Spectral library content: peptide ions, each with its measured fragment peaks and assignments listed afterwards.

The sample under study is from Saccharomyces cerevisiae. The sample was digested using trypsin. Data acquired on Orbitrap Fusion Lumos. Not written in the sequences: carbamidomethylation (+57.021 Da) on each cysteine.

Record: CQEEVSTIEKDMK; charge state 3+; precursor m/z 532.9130
129.102;39 "y1-H2O+"
130.086;13 "y1-NH3+"
133.043;23 "a1+"
144.011;8
147.113;33 "y1+"
161.092;7 "internal ST-CO"
178.064;38
178.266;13
181.061;10
187.144;6
189.087;6 "internal ST"
201.123;7
231.097;8 "internal EE-CO"
240.134;8
241.082;12 "internal EE-H2O"
244.129;7 "internal KD"
259.092;15 "internal EE"
260.143;7 "y2-H2O+"
272.070;21 "b2-NH3+"
272.123;6
278.153;100 "y2+"
288.203;12
289.096;37 "b2+"
370.124;7
373.171;10 "internal EKD"
387.151;6 "internal QEE"
393.180;17 "y3+"
401.112;6 "b3-NH3+"
418.139;17 "b3+"
476.244;13 "y8++"
486.256;11 "internal IEKD"
504.213;6 "internal EKDM"
521.276;26 "y4+"
525.779;7 "y9++"
529.172;11 "b4-H2O+"
530.153;14 "b4-NH3+"
547.182;42 "b4+"
579.263;8
581.295;8 "y10-H2O++"
587.304;8
628.240;8 "b5-H2O+"
632.307;15 "y5-H2O+"
645.817;15 "y11-H2O++"
646.250;19 "b5+"
650.318;73 "y5+"
651.329;17
651.787;12
654.821;12 "y11++"
674.335;27
710.340;19 "y12-NH3++"
715.270;11 "b6-H2O+"
763.402;42 "y6+"
765.341;22
773.405;9
798.307;7
816.318;8 "b7-H2O+"
864.450;31 "y7+"
878.424;11
898.435;8
902.446;10
951.481;51 "y8+"
1031.488;20
1050.548;13 "y9+"
1142.522;8
Match probability: 0.99